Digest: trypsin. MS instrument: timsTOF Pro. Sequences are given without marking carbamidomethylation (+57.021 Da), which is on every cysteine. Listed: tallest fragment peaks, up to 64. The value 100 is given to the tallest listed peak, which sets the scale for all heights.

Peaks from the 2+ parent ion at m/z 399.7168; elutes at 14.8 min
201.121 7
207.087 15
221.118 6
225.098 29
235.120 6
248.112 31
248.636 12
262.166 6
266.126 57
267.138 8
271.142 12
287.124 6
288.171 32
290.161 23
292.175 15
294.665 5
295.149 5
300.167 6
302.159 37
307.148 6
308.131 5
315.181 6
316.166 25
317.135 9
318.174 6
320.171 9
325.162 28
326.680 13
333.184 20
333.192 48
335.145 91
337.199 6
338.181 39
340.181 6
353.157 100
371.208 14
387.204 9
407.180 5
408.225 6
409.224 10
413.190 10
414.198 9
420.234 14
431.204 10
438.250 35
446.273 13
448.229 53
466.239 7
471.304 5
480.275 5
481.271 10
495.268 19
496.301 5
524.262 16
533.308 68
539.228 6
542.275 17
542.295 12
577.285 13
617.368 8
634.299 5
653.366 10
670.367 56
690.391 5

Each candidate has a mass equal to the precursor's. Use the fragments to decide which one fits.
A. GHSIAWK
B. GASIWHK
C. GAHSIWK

C fits best. Looking at matched b and y ions, we get 3 for A, 3 for B and 8 for C.

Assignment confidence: 99%
Marked peaks: {"internal HS-H2O": 207.087, "internal HS": 225.098, "b3-H2O": 248.112, "b3": 266.126, "y2-H2O": 315.181, "y2-NH3": 316.166, "internal HSI-H2O": 320.171, "a4": 325.162, "y5-H2O++": 326.680, "y2": 333.192, "b4-H2O": 335.145, "internal HSI": 338.181, "b4": 353.157, "y6++": 371.208, "internal SIW": 387.204, "y3": 446.273, "b5-H2O": 448.229, "b5": 466.239, "internal HSIW": 524.262, "y4": 533.308, "y5": 670.367}